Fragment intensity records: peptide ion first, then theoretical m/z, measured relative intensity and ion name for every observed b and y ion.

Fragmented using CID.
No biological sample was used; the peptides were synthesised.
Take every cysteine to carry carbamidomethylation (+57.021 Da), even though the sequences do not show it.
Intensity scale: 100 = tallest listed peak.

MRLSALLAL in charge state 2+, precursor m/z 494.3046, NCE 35
1. 203.139 (14%) [y2]
2. 280.155 (1%) [b5++]
3. 288.149 (1%) [b2]
4. 316.223 (5%) [y3]
5. 336.697 (1%) [b6++]
6. 393.239 (9%) [b7++]
7. 401.233 (1%) [b3]
8. 428.757 (100%) [b8++]
9. 428.784 (100%) [y8++]
10. 488.265 (1%) [b4]
11. 500.344 (1%) [y5]
12. 559.302 (2%) [b5]
13. 587.376 (1%) [y6]
14. 672.386 (11%) [b6]
15. 700.460 (1%) [y7]
16. 785.470 (32%) [b7]
17. 856.507 (21%) [b8]
18. 856.561 (21%) [y8]

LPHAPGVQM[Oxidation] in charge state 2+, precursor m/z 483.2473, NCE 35
1. 166.053 (39%) [y1]
2. 210.124 (1%) [b4++]
3. 211.144 (2%) [b2]
4. 287.161 (1%) [b6++]
5. 294.112 (29%) [y2]
6. 336.695 (1%) [b7++]
7. 348.203 (10%) [b3]
8. 378.179 (6%) [y7++]
9. 393.180 (3%) [y3]
10. 400.724 (17%) [b8++]
11. 419.240 (65%) [b4]
12. 426.705 (7%) [y8++]
13. 450.202 (5%) [y4]
14. 516.293 (4%) [b5]
15. 547.254 (80%) [y5]
16. 573.314 (4%) [b6]
17. 618.292 (11%) [y6]
18. 672.383 (81%) [b7]
19. 755.350 (3%) [y7]
20. 800.441 (100%) [b8]
21. 852.403 (2%) [y8]

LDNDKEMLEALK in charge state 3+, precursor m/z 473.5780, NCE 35
1. 147.113 (4%) [y1]
2. 166.121 (1%) [y3++]
3. 229.118 (13%) [b2]
4. 260.197 (3%) [y2]
5. 287.184 (4%) [y5++]
6. 293.645 (1%) [b5++]
7. 331.234 (9%) [y3]
8. 343.161 (13%) [b3]
9. 352.704 (5%) [y6++]
10. 358.167 (5%) [b6++]
11. 417.225 (5%) [y7++]
12. 423.687 (7%) [b7++]
13. 458.188 (11%) [b4]
14. 460.277 (21%) [y4]
15. 480.229 (1%) [b8++]
16. 481.273 (2%) [y8++]
17. 538.786 (6%) [y9++]
18. 544.750 (3%) [b9++]
19. 573.361 (23%) [y5]
20. 580.269 (5%) [b10++]
21. 586.283 (4%) [b5]
22. 595.808 (100%) [y10++]
23. 653.321 (89%) [y11++]
24. 704.401 (10%) [y6]
25. 715.326 (5%) [b6]
26. 833.444 (3%) [y7]
27. 846.366 (5%) [b7]
28. 959.450 (1%) [b8]
29. 961.539 (1%) [y8]
30. 1076.566 (1%) [y9]
31. 1159.530 (1%) [b10]

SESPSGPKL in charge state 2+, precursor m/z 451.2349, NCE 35
1. 132.102 (1%) [y1]
2. 207.639 (1%) [y4++]
3. 217.082 (48%) [b2]
4. 251.155 (1%) [y5++]
5. 260.197 (1%) [y2]
6. 299.682 (2%) [y6++]
7. 304.114 (13%) [b3]
8. 343.198 (8%) [y7++]
9. 357.250 (2%) [y3]
10. 385.688 (2%) [b8++]
11. 401.167 (1%) [b4]
12. 407.719 (2%) [y8++]
13. 414.271 (4%) [y4]
14. 488.199 (1%) [b5]
15. 501.303 (2%) [y5]
16. 545.220 (1%) [b6]
17. 598.356 (28%) [y6]
18. 642.273 (1%) [b7]
19. 685.388 (100%) [y7]
20. 770.368 (4%) [b8]
21. 814.430 (1%) [y8]

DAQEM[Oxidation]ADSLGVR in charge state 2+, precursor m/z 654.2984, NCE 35
1. 187.071 (2%) [b2]
2. 274.187 (11%) [y2]
3. 315.130 (11%) [b3]
4. 323.680 (1%) [y6++]
5. 331.209 (80%) [y3]
6. 359.198 (1%) [y7++]
7. 432.716 (2%) [y8++]
8. 444.173 (53%) [b4]
9. 444.293 (53%) [y4]
10. 497.237 (3%) [y9++]
11. 531.325 (47%) [y5]
12. 561.266 (100%) [y10++]
13. 591.208 (34%) [b5]
14. 596.785 (13%) [y11++]
15. 646.352 (61%) [y6]
16. 662.245 (7%) [b6]
17. 717.389 (72%) [y7]
18. 777.272 (26%) [b7]
19. 864.304 (83%) [b8]
20. 864.424 (83%) [y8]
21. 977.388 (45%) [b9]
22. 993.467 (90%) [y9]
23. 1034.410 (11%) [b10]
24. 1121.526 (4%) [y10]
25. 1133.478 (43%) [b11]
26. 1192.563 (1%) [y11]

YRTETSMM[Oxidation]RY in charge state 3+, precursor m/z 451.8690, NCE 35
1. 182.081 (22%) [y1]
2. 211.113 (1%) [b3++]
3. 243.112 (2%) [y3++]
4. 275.635 (2%) [b4++]
5. 308.633 (18%) [y4++]
6. 320.172 (2%) [b2]
7. 326.158 (13%) [b5++]
8. 338.182 (12%) [y2]
9. 352.149 (30%) [y5++]
10. 369.674 (11%) [b6++]
11. 402.673 (10%) [y6++]
12. 421.219 (10%) [b3]
13. 435.195 (30%) [b7++]
14. 467.194 (2%) [y7++]
15. 485.218 (47%) [y3]
16. 508.712 (7%) [b8++]
17. 517.718 (2%) [y8++]
18. 550.262 (10%) [b4]
19. 586.763 (100%) [b9++]
20. 595.768 (21%) [y9++]
21. 616.258 (32%) [y4]
22. 651.310 (18%) [b5]
23. 703.290 (12%) [y5]
24. 738.342 (12%) [b6]
25. 804.338 (2%) [y6]
26. 869.382 (1%) [b7]

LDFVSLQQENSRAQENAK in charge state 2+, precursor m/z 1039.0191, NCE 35
1. 332.193 (8%) [y3]
2. 376.187 (8%) [b3]
3. 461.235 (7%) [y4]
4. 475.255 (3%) [b4]
5. 509.257 (1%) [y9++]
6. 562.287 (3%) [b5]
7. 589.294 (3%) [y5]
8. 637.808 (1%) [y11++]
9. 660.331 (9%) [y6]
10. 675.371 (5%) [b6]
11. 701.837 (3%) [y12++]
12. 709.357 (1%) [b12++]
13. 744.876 (1%) [b13++]
14. 758.379 (10%) [y13++]
15. 801.895 (37%) [y14++]
16. 803.430 (6%) [b7]
17. 808.905 (2%) [b14++]
18. 816.432 (8%) [y7]
19. 873.426 (3%) [b15++]
20. 903.464 (12%) [y8]
21. 924.964 (100%) [y16++]
22. 930.448 (6%) [b16++]
23. 931.488 (5%) [b8]
24. 965.966 (16%) [b17++]
25. 982.477 (7%) [y17++]
26. 1017.507 (23%) [y9]
27. 1060.531 (4%) [b9]
28. 1146.550 (24%) [y10]
29. 1174.574 (1%) [b10]
30. 1261.606 (2%) [b11]
31. 1274.608 (28%) [y11]
32. 1402.667 (22%) [y12]
33. 1417.707 (15%) [b12]
34. 1488.744 (11%) [b13]
35. 1515.751 (10%) [y13]
36. 1602.783 (21%) [y14]
37. 1616.803 (13%) [b14]
38. 1701.851 (1%) [y15]
39. 1745.845 (17%) [b15]
40. 1848.920 (1%) [y16]
41. 1859.888 (5%) [b16]
42. 1930.925 (2%) [b17]

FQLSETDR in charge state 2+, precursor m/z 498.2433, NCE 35
1. 175.119 (1%) [y1]
2. 276.134 (47%) [b2]
3. 290.146 (1%) [y2]
4. 304.138 (1%) [y5++]
5. 389.218 (14%) [b3]
6. 391.194 (8%) [y3]
7. 424.709 (4%) [y7++]
8. 476.250 (4%) [b4]
9. 520.236 (7%) [y4]
10. 605.293 (3%) [b5]
11. 607.268 (38%) [y5]
12. 706.341 (1%) [b6]
13. 720.352 (100%) [y6]
14. 821.368 (2%) [b7]
15. 848.411 (1%) [y7]

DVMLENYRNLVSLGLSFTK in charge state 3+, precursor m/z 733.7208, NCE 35
1. 215.103 (1%) [b2]
2. 248.160 (2%) [y2]
3. 298.176 (1%) [y5++]
4. 346.143 (3%) [b3]
5. 383.229 (1%) [y7++]
6. 395.229 (17%) [y3]
7. 426.745 (2%) [y8++]
8. 459.227 (3%) [b4]
9. 476.279 (2%) [y9++]
10. 482.261 (22%) [y4]
11. 511.242 (3%) [b8++]
12. 568.264 (10%) [b9++]
13. 588.270 (3%) [b5]
14. 595.345 (23%) [y5]
15. 624.806 (52%) [b10++]
16. 652.366 (99%) [y6]
17. 667.893 (8%) [y12++]
18. 674.340 (100%) [b11++]
19. 702.313 (11%) [b6]
20. 717.856 (26%) [b12++]
21. 749.425 (4%) [y13++]
22. 765.451 (95%) [y7]
23. 774.398 (18%) [b13++]
24. 802.909 (60%) [b14++]
25. 806.446 (9%) [y14++]
26. 852.483 (82%) [y8]
27. 859.451 (37%) [b15++]
28. 865.376 (2%) [b7]
29. 870.968 (24%) [y15++]
30. 927.510 (22%) [y16++]
31. 951.551 (21%) [y9]
32. 1021.477 (3%) [b8]
33. 1042.564 (1%) [y18++]
34. 1064.635 (1%) [y10]
35. 1135.520 (4%) [b9]
36. 1178.678 (2%) [y11]
37. 1248.604 (6%) [b10]
38. 1334.779 (1%) [y12]
39. 1347.673 (5%) [b11]
40. 1434.705 (1%) [b12]
41. 1547.789 (1%) [b13]
42. 1604.810 (1%) [b14]

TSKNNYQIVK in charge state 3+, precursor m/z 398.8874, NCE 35
1. 147.113 (16%) [y1]
2. 159.095 (1%) [b3++]
3. 180.136 (1%) [y3++]
4. 189.087 (10%) [b2]
5. 216.116 (2%) [b4++]
6. 244.166 (4%) [y4++]
7. 246.181 (13%) [y2]
8. 273.138 (4%) [b5++]
9. 317.182 (3%) [b3]
10. 325.697 (12%) [y5++]
11. 354.669 (35%) [b6++]
12. 359.265 (50%) [y3]
13. 418.698 (18%) [b7++]
14. 431.225 (3%) [b4]
15. 475.241 (16%) [b8++]
16. 487.324 (87%) [y4]
17. 503.788 (80%) [y8++]
18. 524.775 (6%) [b9++]
19. 545.268 (12%) [b5]
20. 547.304 (100%) [y9++]
21. 650.387 (7%) [y5]
22. 708.331 (4%) [b6]
23. 764.430 (1%) [y6]
24. 836.390 (2%) [b7]
25. 878.473 (2%) [y7]
26. 949.474 (2%) [b8]

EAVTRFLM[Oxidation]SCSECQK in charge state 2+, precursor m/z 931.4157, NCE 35
1. 275.171 (3%) [y2]
2. 300.155 (1%) [b3]
3. 401.203 (1%) [b4]
4. 409.232 (2%) [b7++]
5. 435.202 (38%) [y3]
6. 482.750 (3%) [b8++]
7. 523.191 (6%) [y8++]
8. 526.266 (1%) [b9++]
9. 557.304 (25%) [b5]
10. 564.245 (19%) [y4]
11. 606.281 (6%) [b10++]
12. 649.797 (7%) [b11++]
13. 651.277 (37%) [y5]
14. 653.267 (2%) [y10++]
15. 704.373 (16%) [b6]
16. 714.318 (5%) [b12++]
17. 731.318 (17%) [y11++]
18. 781.842 (25%) [y12++]
19. 794.334 (12%) [b13++]
20. 811.307 (32%) [y6]
21. 817.457 (83%) [b7]
22. 831.376 (26%) [y13++]
23. 858.363 (13%) [b14++]
24. 898.339 (100%) [y7]
25. 964.492 (65%) [b8]
26. 1045.375 (30%) [y8]
27. 1051.524 (28%) [b9]
28. 1158.459 (20%) [y9]
29. 1211.555 (33%) [b10]
30. 1298.587 (32%) [b11]
31. 1305.527 (13%) [y10]
32. 1427.629 (66%) [b12]
33. 1461.628 (1%) [y11]
34. 1562.676 (2%) [y12]
35. 1587.660 (25%) [b13]
36. 1661.744 (3%) [y13]
37. 1715.719 (28%) [b14]
38. 1732.781 (2%) [y14]

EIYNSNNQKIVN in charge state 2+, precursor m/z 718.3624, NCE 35
1. 232.129 (7%) [y2]
2. 243.134 (3%) [b2]
3. 345.213 (3%) [y3]
4. 358.208 (1%) [y6++]
5. 406.197 (4%) [b3]
6. 415.230 (1%) [y7++]
7. 473.308 (10%) [y4]
8. 520.240 (6%) [b4]
9. 546.259 (20%) [b9++]
10. 601.367 (5%) [y5]
11. 602.801 (100%) [b10++]
12. 607.272 (4%) [b5]
13. 721.315 (1%) [b6]
14. 829.453 (5%) [y7]
15. 835.358 (2%) [b7]
16. 916.485 (7%) [y8]
17. 963.417 (10%) [b8]
18. 1030.528 (5%) [y9]
19. 1091.512 (12%) [b9]
20. 1193.591 (3%) [y10]
21. 1204.596 (21%) [b10]
22. 1303.664 (3%) [b11]
23. 1306.675 (1%) [y11]